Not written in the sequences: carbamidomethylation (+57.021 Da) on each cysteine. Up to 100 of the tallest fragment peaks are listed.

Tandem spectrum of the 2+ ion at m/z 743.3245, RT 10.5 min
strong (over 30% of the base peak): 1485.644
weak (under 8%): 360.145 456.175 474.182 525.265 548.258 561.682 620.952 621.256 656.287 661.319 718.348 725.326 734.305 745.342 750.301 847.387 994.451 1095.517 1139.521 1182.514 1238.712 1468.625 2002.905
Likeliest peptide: SSESTFEGDNERK, probability 0.99
PTMs: none | Monoisotopic mass: 1484.6379 Da | Error: -2.3 ppm | Peptide ends: one end was not made by the enzyme | Order not shown by the fragments: E3-S4, D9-K13
Labelled peaks:
661.319 y5
718.348 y6
847.387 y7
994.451 y8
1095.517 y9
548.258 y9²⁺
656.287 y11²⁺
474.182 b5-H2O
621.256 b6-H2O
750.301 b7-H2O
1485.644 parent

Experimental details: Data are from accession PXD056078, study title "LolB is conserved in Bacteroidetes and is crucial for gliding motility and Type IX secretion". Taxonomy: Flavobacterium johnsoniae. The protease used was trypsin. The experiment used timsTOF Pro as its mass spectrometer.